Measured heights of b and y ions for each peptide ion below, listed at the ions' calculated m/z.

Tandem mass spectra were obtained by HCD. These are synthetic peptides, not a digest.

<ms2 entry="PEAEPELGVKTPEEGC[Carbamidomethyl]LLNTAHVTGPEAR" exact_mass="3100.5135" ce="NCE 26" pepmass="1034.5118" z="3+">
<mass>175.119 227.103 246.156 298.140 427.182 433.728 469.246 472.251 519.770 524.235 529.273 576.791 630.321 633.333 653.278 689.875 729.389 766.362 769.891 798.402 823.383 862.396 862.923 866.448 918.938 922.452 937.485 975.480 975.971 1026.494 1032.501 1038.533 1050.547 1083.025 1090.542 1118.544 1140.076 1151.594 1152.576 1168.587 1187.073 1225.129 1236.607 1265.660 1287.131 1289.650 1315.642 1338.177 1377.690 1378.744 1402.698 1428.690 1438.216 1595.796 1950.934</mass>
<abundance>0.165 0.376 0.422 0.292 1.000 0.214 0.063 0.073 0.114 0.031 0.246 0.103 0.518 0.098 0.146 0.065 0.314 0.273 0.027 0.082 0.078 0.072 0.103 0.410 0.121 0.169 0.284 0.100 0.484 0.373 0.127 0.170 0.093 0.107 0.817 0.062 0.178 0.090 0.318 0.338 0.183 0.111 0.153 0.159 0.067 0.049 0.030 0.767 0.033 0.044 0.059 0.105 0.080 0.035 0.032</abundance>
<assignment>"y1" "b2" "y2" "b3" "b4" "y8++" "y9++" "y4" "y10++" "b5" "y5" "y11++" "y6" "y12++" "b6" "y13++" "y7" "b7" "y14++" "y15++" "b8" "b16++" "y16++" "y8" "b17++" "b9" "y9" "b18++" "y18++" "y19++" "b19++" "y10" "b10" "b20++" "y20++" "b21++" "y21++" "b11" "y11" "y22++" "b22++" "y23++" "b23++" "y12" "b24++" "y24++" "b25++" "y25++" "b13" "y13" "y26++" "b27++" "y27++" "y15" "y18"</assignment>
</ms2>

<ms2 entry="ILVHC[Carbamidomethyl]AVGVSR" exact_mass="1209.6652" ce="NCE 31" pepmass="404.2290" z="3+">
<mass>175.119 227.175 262.151 312.170 361.219 418.241 443.222 463.303 492.756 517.309 549.298 588.346 623.333 694.370 748.377 885.436</mass>
<abundance>0.206 0.088 0.181 0.019 0.079 0.904 1.000 0.039 0.228 0.365 0.150 0.385 0.067 0.151 0.943 0.158</abundance>
<assignment>"y1" "b2" "y2" "b5++" "y3" "y4" "y8++" "b4" "y9++" "y5" "y10++" "y6" "b5" "b6" "y7" "y8"</assignment>
</ms2>

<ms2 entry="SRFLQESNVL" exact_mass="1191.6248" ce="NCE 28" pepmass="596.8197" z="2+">
<mass>132.102 231.170 244.140 316.679 345.213 381.201 391.209 424.717 432.245 481.738 504.293 531.272 561.288 632.352 761.394 848.426 962.469 1061.537</mass>
<abundance>0.077 0.095 0.036 0.024 0.005 0.069 0.021 0.045 0.006 0.062 0.146 0.321 0.006 0.243 0.221 0.137 1.000 0.154</abundance>
<assignment>"y1" "y2" "b2" "b5++" "y3" "b6++" "b3" "b7++" "y4" "b8++" "b4" "b9++" "y5" "b5" "b6" "b7" "b8" "b9"</assignment>
</ms2>

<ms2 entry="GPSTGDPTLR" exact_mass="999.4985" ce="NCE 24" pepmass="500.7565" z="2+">
<mass>155.081 175.119 242.114 288.203 343.161 380.203 389.251 400.183 423.719 472.246 486.303 515.210 601.330 658.352 713.310 759.400 826.394 846.432</mass>
<abundance>0.507 0.078 0.336 0.020 0.126 0.022 0.021 0.035 0.041 0.346 1.000 0.209 0.216 0.937 0.007 0.588 0.023 0.917</abundance>
<assignment>"b2" "y1" "b3" "y2" "b4" "y7++" "y3" "b5" "y8++" "y9++" "y4" "b6" "y5" "y6" "b8" "y7" "b9" "y8"</assignment>
</ms2>